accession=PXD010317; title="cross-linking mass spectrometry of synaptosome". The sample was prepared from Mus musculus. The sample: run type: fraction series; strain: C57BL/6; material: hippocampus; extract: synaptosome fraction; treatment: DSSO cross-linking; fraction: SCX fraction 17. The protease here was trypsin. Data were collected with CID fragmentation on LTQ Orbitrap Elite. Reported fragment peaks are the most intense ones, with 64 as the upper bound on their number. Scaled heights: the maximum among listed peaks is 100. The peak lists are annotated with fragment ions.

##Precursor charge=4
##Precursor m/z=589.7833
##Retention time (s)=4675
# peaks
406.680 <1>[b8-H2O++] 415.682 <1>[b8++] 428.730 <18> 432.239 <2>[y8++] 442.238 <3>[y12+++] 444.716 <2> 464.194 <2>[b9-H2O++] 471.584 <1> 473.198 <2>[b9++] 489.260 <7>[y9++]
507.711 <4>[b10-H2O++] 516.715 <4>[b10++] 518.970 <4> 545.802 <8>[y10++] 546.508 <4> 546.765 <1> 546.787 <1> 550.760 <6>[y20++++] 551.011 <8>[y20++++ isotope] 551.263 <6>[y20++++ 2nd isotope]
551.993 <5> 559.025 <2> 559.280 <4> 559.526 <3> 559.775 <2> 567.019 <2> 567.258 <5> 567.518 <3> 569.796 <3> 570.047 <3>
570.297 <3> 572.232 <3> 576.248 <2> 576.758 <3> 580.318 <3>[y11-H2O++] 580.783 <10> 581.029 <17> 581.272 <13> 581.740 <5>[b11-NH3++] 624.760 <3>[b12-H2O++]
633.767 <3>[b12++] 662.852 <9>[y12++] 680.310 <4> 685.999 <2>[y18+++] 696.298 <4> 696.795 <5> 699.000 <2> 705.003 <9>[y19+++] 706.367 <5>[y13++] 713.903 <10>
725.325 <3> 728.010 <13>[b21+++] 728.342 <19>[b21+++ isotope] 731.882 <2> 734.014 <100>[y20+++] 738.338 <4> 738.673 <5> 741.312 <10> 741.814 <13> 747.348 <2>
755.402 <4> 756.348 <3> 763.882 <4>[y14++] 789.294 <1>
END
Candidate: GVSGDREEN(deam)SFSLNSSISSARR (confidence 90%)
Calculated monoisotopic mass: 2355.1051 Da
Precursor mass error: -0.4 ppm
Cleavages seen: 10 of 21
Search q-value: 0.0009
Source protein: Microtubule-associated protein 2 (Map2, P20357)
Position in protein: 1558-1579
Precursor neutral mass: 2355.104 Da